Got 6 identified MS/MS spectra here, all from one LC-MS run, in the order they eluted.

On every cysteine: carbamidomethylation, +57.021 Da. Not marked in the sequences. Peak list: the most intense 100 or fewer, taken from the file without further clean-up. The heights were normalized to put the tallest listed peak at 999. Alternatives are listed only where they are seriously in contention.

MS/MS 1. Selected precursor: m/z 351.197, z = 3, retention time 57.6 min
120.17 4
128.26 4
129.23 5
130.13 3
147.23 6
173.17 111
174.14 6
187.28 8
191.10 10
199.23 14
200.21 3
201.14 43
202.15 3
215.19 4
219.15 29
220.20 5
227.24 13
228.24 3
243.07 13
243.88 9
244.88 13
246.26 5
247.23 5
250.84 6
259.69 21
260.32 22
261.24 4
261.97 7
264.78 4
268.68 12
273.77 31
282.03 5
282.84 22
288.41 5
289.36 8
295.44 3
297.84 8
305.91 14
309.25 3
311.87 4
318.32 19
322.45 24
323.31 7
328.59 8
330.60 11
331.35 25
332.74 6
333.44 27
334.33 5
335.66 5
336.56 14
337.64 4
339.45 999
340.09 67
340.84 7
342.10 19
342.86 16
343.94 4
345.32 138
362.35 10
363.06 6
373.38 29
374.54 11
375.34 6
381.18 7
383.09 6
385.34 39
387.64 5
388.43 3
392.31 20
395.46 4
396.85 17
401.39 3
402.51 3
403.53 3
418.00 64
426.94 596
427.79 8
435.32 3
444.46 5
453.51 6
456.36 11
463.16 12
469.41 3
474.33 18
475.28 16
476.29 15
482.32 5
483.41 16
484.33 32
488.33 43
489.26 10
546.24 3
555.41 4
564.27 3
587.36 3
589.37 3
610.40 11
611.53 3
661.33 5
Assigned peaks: 260.32 y2, 373.38 y3, 488.33 y4, 282.84 b5^2+, 273.77 b5-H2O^2+, 331.35 b6-H2O^2+, 345.32 prec-H2O^3+, 489.26 y4 isotope
Best match: EHVPTDLLK
Match probability: 90%
Chemical formula: C47H78N12O15; Neutral mass: 1050.569 Da; Residues whose order the peaks leave open: E1-T5, L8-K9

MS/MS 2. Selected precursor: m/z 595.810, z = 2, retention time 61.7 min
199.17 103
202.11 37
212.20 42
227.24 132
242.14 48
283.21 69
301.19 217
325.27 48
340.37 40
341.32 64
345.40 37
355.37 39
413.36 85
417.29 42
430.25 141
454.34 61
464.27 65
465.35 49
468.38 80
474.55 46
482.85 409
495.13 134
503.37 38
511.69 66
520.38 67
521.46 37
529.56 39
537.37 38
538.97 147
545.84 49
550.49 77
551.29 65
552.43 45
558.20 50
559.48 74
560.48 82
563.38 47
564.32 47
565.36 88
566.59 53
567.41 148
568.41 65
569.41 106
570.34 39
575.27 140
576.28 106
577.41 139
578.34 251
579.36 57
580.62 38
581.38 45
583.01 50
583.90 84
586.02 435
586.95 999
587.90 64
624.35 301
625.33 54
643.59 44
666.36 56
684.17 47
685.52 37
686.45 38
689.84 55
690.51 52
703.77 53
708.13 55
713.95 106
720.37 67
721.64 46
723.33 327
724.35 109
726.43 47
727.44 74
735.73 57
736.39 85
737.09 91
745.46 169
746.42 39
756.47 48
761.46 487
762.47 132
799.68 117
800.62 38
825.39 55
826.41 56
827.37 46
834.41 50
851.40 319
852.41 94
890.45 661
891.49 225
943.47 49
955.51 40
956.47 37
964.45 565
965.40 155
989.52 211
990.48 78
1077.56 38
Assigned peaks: 761.46 y6, 890.45 y7, 989.52 y8, 538.97 y9^2+, 202.11 b2, 301.19 b3, 430.25 b4, 581.38 y5-NH3, 283.21 b3-H2O, 575.27 b5-H2O, 586.95 prec-H2O^2+, 762.47 y6 isotope, 891.49 y7 isotope, 990.48 y8 isotope
Best match: NSVEYPNLVR
Match probability: 95%
Chemical formula: C52H83N15O17; Neutral mass: 1189.605 Da; Residues whose order the peaks leave open: Y5-R10

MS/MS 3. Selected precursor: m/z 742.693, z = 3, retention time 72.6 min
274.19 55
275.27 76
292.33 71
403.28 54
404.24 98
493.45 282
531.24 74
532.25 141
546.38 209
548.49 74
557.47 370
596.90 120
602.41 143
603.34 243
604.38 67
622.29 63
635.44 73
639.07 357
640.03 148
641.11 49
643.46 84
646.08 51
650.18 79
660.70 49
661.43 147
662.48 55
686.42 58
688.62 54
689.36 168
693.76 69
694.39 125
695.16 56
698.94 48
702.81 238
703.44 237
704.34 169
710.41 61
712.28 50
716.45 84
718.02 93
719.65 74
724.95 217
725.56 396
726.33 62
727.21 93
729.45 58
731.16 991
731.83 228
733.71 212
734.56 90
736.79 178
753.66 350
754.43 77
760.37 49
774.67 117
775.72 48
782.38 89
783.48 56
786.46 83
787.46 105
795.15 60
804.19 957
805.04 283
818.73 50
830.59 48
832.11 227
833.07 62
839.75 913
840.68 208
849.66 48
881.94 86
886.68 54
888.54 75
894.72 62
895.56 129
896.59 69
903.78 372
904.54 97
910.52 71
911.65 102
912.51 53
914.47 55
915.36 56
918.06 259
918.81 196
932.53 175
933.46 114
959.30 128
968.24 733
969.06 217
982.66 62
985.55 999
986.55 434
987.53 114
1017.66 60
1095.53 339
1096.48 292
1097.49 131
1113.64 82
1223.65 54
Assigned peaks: 546.38 y4, 661.43 y5, 888.54 y7, 985.55 y8, 493.45 y8^2+, 1113.64 y9, 639.07 y10^2+, 702.81 y11^2+, 753.66 y12^2+, 804.19 y13^2+, 839.75 y14^2+, 903.78 y15^2+, 968.24 y16^2+, 292.33 b2, 727.21 b12^2+, 404.24 b3-NH3, 531.24 b4-H2O, 532.25 b4-NH3, 718.02 b12-H2O^2+, 832.11 b14-H2O^2+, 557.47 y9^2+ or b9^2+, 736.79 prec-H2O^3+, 662.48 y5 isotope, 986.55 y8 isotope
Best match: QYEQATTQYKPNIDELER
Match probability: 99%
Chemical formula: C96H148N26O35; Protein match: Alpha-actinin, sarcomeric (CGI_10003110, K1RH58); Neutral mass: 2225.057 Da; Residues whose order the peaks leave open: Q1-Y2, E15-R18

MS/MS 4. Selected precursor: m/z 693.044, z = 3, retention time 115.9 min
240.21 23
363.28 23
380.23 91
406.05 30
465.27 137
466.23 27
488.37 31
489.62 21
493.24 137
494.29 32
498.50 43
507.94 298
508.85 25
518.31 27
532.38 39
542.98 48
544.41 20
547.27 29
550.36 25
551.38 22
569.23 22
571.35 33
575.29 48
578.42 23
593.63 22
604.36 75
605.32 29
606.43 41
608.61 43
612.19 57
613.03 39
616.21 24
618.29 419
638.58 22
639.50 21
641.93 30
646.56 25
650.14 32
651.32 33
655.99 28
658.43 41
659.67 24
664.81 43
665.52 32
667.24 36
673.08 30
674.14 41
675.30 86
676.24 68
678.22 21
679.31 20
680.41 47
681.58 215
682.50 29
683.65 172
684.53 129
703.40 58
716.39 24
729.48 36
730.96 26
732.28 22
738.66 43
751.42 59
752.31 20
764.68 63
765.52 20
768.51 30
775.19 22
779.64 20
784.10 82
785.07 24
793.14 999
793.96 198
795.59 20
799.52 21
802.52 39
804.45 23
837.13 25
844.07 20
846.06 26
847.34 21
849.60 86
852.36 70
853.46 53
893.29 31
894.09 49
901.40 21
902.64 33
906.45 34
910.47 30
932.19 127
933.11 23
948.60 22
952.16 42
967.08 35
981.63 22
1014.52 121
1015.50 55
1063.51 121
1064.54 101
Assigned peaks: 488.37 y4, 575.29 y5, 703.40 y6, 802.52 y7, 1014.52 y9, 507.94 y9^2+, 793.14 y14^2+, 849.60 y15^2+, 618.29 y17^3+, 380.23 b4, 493.24 b5, 1063.51 b10, 784.10 y14-H2O^2+, 465.27 a5, 494.29 b5 isotope, 1015.50 y9 isotope, 1064.54 b10 isotope
Best match: [Gln->pyro-Glu]-QNPGIGFRPIPDVQSTLVR
Match probability: 99%
Chemical formula: C93H149N27O27; Neutral mass: 2076.110 Da; Residues whose order the peaks leave open: Q1-N2, P3-G4, G6-I10, P11-D12, T16-R19

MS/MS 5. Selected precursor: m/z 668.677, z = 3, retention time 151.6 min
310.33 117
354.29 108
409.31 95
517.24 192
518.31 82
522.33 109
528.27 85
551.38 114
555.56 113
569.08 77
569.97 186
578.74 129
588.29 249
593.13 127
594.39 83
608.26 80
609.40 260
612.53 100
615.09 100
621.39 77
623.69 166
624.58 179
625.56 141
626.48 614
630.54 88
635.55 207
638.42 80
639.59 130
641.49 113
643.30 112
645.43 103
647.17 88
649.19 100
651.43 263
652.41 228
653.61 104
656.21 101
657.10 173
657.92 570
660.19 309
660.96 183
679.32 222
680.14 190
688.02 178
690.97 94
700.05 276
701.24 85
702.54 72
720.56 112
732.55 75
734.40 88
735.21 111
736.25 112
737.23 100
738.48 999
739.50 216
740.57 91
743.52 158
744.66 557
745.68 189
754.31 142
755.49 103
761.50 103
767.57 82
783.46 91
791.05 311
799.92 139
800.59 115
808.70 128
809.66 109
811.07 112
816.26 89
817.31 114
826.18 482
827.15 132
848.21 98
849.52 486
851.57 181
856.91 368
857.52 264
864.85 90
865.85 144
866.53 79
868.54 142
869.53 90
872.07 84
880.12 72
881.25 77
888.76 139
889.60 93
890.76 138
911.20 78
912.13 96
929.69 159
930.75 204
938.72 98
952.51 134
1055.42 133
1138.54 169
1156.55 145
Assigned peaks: 754.31 y6, 868.54 y7, 555.56 y9^2+, 688.02 y11^2+, 744.66 y12^2+, 826.18 y13^2+, 890.76 y14^2+, 354.29 b3, 517.24 b4, 569.08 b9^2+, 808.70 b13^2+, 929.69 b15^2+, 621.39 y5-H2O, 518.31 b4 isotope, 869.53 y7 isotope
Best match: [Gln->pyro-Glu]-QLEYLQHQLNDLHLEK
Match probability: 99%
Chemical formula: C90H138N24O28; Neutral mass: 2003.009 Da; Residues whose order the peaks leave open: Q1-L2, Q6-H7, Q8-L9, D11-H13, L14-E15

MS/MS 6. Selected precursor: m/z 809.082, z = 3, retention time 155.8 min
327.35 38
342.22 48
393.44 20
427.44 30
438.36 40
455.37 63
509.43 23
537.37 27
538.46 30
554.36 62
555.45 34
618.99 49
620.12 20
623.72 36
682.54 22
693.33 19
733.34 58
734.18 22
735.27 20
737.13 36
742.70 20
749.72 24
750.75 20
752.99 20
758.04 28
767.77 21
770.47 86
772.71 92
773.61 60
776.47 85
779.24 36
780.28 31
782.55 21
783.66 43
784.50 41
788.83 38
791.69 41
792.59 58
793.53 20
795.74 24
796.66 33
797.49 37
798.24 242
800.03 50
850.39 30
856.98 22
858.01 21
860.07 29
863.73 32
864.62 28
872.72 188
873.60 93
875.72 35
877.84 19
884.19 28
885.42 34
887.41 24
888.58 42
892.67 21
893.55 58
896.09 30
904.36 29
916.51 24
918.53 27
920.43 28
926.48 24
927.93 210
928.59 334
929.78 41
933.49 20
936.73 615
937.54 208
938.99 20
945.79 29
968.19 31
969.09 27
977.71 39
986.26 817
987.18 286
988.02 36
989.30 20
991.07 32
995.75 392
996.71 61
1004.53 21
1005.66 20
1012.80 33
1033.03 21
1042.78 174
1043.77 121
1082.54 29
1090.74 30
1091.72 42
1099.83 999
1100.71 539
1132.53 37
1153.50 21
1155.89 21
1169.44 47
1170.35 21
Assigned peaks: 693.33 y5, 1004.53 y8, 1132.53 y9, 772.71 y13^2+, 872.72 y15^2+, 936.73 y16^2+, 986.26 y17^2+, 1042.78 y18^2+, 1099.83 y19^2+, 776.47 y20^3+, 342.22 b3, 455.37 b4, 554.36 b5, 682.54 b6, 927.93 y16-NH3^2+ or y16-H2O^2+
Best match: VQNLVQEAANIIQSHSCVTWK
Match probability: 99%
Chemical formula: C105H169N31O33S; Protein match: Uncharacterized protein (CGI_10000167, K1QNK8); Neutral mass: 2424.224 Da; Residues whose order the peaks leave open: E7-A8, A9-I12, S14-S16, C17-K21

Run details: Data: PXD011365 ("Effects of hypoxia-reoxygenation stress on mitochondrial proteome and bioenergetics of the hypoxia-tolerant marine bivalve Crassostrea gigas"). Source organism: Magallana gigas. Sample details: material: gill mitochondria; extract: phosphoprotein-enriched mitochondrial proteins. The protease used was trypsin. Fragmentation: CID. The fragment scans are low resolution (about ±0.5 m/z).